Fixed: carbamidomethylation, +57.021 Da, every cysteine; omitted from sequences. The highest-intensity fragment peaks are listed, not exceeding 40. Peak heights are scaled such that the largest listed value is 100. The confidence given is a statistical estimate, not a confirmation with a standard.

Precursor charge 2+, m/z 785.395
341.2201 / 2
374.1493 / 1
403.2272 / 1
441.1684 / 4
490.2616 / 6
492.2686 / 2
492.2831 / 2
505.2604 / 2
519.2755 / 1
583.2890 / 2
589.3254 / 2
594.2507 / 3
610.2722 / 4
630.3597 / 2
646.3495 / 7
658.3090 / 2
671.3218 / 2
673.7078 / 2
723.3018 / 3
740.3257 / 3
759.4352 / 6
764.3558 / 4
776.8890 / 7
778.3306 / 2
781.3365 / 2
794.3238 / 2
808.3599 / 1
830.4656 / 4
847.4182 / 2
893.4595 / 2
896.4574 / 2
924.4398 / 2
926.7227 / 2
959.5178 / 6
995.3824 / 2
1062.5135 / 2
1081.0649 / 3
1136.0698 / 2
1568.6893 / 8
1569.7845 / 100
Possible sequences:
1. PNNDGLEALGVSLDR (0.99)
Modified residues: none
Chemical formula: C65H108N20O25
Calculated mass: 1568.7794 Da
Explained intensity: 76%
Bond coverage: 8 of 14
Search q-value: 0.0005
Species: Caulobacter vibrioides
Neutral mass: 1568.775 Da
Peptide ends: one end was not made by the enzyme
Marked peaks:
341.2201 / 2 <internal-ALGV>
374.1493 / 1 <?>
403.2272 / 1 <y3>
441.1684 / 4 <b4>
490.2616 / 6 <y4>
492.2686 / 2 <?>
492.2831 / 2 <?>
505.2604 / 2 <?>
519.2755 / 1 <?>
583.2890 / 2 <?>
589.3254 / 2 <y5>
594.2507 / 3 <b6-NH3>
610.2722 / 4 <?>
630.3597 / 2 <?>
646.3495 / 7 <y6>
658.3090 / 2 <?>
671.3218 / 2 <?>
673.7078 / 2 <?>
723.3018 / 3 <b7-NH3>
740.3257 / 3 <b7>
759.4352 / 6 <y7>
764.3558 / 4 <?>
776.8890 / 7 <precursor-NH3^2>
778.3306 / 2 <?>
781.3365 / 2 <?>
794.3238 / 2 <b8-NH3>
808.3599 / 1 <?>
830.4656 / 4 <y8>
847.4182 / 2 <?>
893.4595 / 2 <?>
896.4574 / 2 <?>
924.4398 / 2 <b9>
926.7227 / 2 <?>
959.5178 / 6 <y9>
995.3824 / 2 <?>
1062.5135 / 2 <b11-H2O>
1081.0649 / 3 <?>
1136.0698 / 2 <?>
1568.6893 / 8 <?>
1569.7845 / 100 <precursor>

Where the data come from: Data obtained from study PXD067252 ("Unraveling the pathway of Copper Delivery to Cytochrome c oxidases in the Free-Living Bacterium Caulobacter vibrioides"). This one is from Caulobacter vibrioides NA1000. Sample conditions: strain: NA1000; material: whole cells. The sample was digested using trypsin. Which instrument? timsTOF Pro.